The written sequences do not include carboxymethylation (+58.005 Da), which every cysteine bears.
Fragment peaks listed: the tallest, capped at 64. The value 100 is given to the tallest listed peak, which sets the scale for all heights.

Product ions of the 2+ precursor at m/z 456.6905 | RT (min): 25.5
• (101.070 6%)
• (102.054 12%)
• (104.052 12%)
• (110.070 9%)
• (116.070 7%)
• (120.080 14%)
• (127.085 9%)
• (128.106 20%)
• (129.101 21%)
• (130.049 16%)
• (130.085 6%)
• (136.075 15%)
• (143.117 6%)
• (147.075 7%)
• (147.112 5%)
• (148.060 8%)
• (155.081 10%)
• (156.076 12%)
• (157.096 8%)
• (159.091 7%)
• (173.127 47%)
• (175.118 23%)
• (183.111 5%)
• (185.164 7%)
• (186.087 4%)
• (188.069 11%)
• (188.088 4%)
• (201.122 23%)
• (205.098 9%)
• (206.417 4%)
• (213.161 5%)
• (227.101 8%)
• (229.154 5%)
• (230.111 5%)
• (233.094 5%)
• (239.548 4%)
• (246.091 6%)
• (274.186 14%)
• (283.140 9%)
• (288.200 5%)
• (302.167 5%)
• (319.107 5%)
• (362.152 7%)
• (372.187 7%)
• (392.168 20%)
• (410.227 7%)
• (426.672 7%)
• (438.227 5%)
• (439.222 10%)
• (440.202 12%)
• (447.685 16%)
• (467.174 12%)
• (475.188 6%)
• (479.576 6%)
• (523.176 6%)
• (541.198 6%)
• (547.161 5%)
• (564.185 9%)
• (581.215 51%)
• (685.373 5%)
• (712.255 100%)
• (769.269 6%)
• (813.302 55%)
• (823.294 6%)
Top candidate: VTMNMCR
Certainty: 98%
PTMs: only the fixed ones
Precursor mass error: +0.1 ppm
Intensity explained: 48%
Backbone bonds with an ion: 5 of 6
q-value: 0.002
Neutral mass: 911.366 Da
Order not shown by the fragments: M5-C6
Marked peaks: 104.052 (Imm-M); 173.127 (a2); 175.118 (y1); 183.111 (b2-H2O); 201.122 (b2); 205.098 (int TM-CO); 233.094 (int TM); 246.091 (int MN); 319.107 (y2-NH3); 447.685 (parent-H2O++); 467.174 (y3); 564.185 (y4-NH3); 581.215 (y4); 712.255 (y5); 813.302 (y6)

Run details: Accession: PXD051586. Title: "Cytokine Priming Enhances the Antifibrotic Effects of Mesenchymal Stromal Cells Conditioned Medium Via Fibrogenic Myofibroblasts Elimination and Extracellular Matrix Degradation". The sample was sourced from Homo sapiens. Recorded for this sample: strain: adipose-derived mesenchymal stromal cells; material: conditioned medium; treatment: none (resting); extract: proteins retained on 3 kDa filter. Proteolysis was carried out with trypsin. Instrument: Orbitrap Fusion.